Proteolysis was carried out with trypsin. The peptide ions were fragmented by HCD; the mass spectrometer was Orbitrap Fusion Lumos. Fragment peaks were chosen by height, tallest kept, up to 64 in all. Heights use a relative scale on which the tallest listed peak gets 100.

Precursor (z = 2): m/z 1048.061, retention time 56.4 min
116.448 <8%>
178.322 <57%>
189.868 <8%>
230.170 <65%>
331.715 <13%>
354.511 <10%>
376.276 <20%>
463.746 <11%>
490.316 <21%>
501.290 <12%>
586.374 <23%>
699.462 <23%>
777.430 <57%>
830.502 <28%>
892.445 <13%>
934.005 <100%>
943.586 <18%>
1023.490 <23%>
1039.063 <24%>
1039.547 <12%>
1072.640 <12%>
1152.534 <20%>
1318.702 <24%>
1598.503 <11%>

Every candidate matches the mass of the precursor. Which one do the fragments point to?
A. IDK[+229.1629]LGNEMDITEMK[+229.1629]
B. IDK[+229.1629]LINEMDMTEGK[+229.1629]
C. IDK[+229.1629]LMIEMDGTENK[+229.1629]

Choice C (IDK[+229.1629]LMIEMDGTENK[+229.1629]).

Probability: 0.99
Peak assignments: {"intact tag": 230.170, "y1+": 376.276, "y2+": 490.316, "b3+": 586.374, "b4+": 699.462, "y5+": 777.430, "b5+": 830.502, "y6+": 892.445, "y12++": 934.005, "b6+": 943.586, "y7+": 1023.490, "precursor-H2O++": 1039.063, "precursor-NH3++": 1039.547, "b7+": 1072.640, "y8+": 1152.534, "b9+": 1318.702}